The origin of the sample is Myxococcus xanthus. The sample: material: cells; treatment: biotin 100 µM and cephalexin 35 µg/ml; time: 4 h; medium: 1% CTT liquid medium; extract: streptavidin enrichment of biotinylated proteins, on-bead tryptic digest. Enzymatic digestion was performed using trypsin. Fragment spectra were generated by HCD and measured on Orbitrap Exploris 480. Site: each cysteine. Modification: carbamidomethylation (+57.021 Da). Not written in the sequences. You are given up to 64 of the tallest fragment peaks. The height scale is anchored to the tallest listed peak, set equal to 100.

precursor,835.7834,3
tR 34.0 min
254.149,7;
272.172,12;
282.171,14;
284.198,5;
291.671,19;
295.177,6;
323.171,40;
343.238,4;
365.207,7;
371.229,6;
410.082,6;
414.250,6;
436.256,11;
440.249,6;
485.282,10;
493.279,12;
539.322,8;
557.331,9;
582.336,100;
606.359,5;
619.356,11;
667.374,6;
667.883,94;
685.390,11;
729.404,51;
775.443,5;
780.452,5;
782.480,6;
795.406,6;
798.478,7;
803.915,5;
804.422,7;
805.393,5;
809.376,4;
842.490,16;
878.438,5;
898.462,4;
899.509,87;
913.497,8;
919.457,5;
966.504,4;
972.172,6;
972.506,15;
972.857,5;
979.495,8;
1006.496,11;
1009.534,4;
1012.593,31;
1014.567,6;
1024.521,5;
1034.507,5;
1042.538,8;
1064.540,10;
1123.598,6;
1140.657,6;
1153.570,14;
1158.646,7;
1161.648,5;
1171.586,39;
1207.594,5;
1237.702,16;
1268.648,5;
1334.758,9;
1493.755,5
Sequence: LTGVSVQLDEEPPQLGLFPAAAPR
Match probability: 99%
Mods: none; Calculated mass: 2504.3275 Da; Share of listed intensity explained: 80%; Bonds covered: 17 of 23; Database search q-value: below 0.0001; From protein: DNA polymerase IV (dinB, A0AAE6KRW0); Observed mass: 2504.328 Da; Order not shown by the fragments: L1-V4, S5-V6, P23-R24
Matched peaks:
| m/z | ion |
|---|---|
| 582.336 | y6 |
| 667.883 | y13^2+ |
| 899.509 | y9 |
| 729.404 | y7 |
| 323.171 | internal-PPQ |
| 1171.586 | b11 |
| 1012.593 | y10 |
| 291.671 | y6^2+ |
| 842.490 | y8 |
| 1237.702 | y12 |
| 1153.570 | b11-H2O |
| 272.172 | y2 |
| 493.279 | internal-PPQLG |
| 436.256 | internal-PPQL |
| 619.356 | y12^2+ |
| 685.390 | b7 |
| 485.282 | y5 |
| 1334.758 | y13 |
| 557.331 | b6 |
| 1042.538 | b10 |
| 913.497 | b9 |
| 539.322 | b6-H2O |
| 365.207 | y7^2+ |
| 254.149 | b3-H2O |
| 798.478 | b8 |
| 414.250 | y4 |
| 1140.657 | y11 |
| 440.249 | b5-H2O |
| 667.374 | b7-H2O |
| 371.229 | b4 |
| 1493.755 | b14 |
| 1024.521 | b10-H2O |
| 284.198 | internal-LGL |
| 1268.648 | b12 |
| 780.452 | b8-H2O |
| 606.359 | internal-PPQLGL |
| 966.504 | y18-NH3^2+ |